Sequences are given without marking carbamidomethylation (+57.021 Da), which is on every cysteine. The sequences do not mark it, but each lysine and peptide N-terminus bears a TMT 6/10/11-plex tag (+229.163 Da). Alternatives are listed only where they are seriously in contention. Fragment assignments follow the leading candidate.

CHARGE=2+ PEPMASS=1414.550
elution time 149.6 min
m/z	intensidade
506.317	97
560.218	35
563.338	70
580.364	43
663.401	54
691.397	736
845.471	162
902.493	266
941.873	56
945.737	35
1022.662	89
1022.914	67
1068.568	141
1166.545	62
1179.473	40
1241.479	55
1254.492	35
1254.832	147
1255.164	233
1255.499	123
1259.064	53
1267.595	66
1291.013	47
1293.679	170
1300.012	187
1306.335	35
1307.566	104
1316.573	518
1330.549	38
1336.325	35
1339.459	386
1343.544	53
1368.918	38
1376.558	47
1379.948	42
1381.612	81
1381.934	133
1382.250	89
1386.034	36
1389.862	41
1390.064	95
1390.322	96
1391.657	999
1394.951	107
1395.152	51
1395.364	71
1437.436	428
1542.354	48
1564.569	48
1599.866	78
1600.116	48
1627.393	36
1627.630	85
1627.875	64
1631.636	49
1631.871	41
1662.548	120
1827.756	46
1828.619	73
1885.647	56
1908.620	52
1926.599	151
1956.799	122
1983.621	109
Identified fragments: 1437.436 (y12); 1662.548 (y14 +PQ); 1926.599 (y16 +PS(+79.97)); 1983.621 (y17 +G); 506.317 (b2 +LY); 563.338 (b3 +G); 691.397 (b4 +Q); 845.471 (b6 +PG); 902.493 (b7 +G); 1166.545 (b9 +PS(+79.97)); 1391.657 (b11 +PQ); 1827.756 (b15); 1956.799 (b16 +E); 560.218 (y5-H3PO4); 1339.459 (y12-H3PO4); 1564.569 (y14-H3PO4); 1828.619 (y16-H3PO4); 1885.647 (y17-H3PO4); 1068.568 (b9-H3PO4); 1293.679 (b11-H3PO4); 663.401 (a4)
Potential peptides:
* LYGQPGGPS(+79.97)PQPS(+79.97)GDEDVDS(+79.97)DEL	0.90
Elemental formula: C107[13C]4H170N26[15N]O53P3
Monoisotopic mass: 2827.0755 Da
Share of listed intensity explained: 55%
Bond coverage: 9 of 22
Order taken from the database: L1-Y2, P5-G6, P8-S9, P10-Q11, P12-D15, D17-L23

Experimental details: Organism(s): Plasmodium falciparum 3D7. Recorded for this sample: strain: 3D7 DiCre PP7-HA:loxP; material: schizonts (saponin-lysed parasite pellet); medium: RPMI 1640 with Albumax II in human erythrocytes; extract: SMOAC phosphopeptide enrichment, basic reversed-phase fractionation; tmt channels: vehicle (DMSO) vs rapamycin-induced PP7 disruption, 5 each; fraction: fraction 4. The peptides result from digestion with trypsin. MS2 spectra: CID, acquired on Orbitrap Eclipse.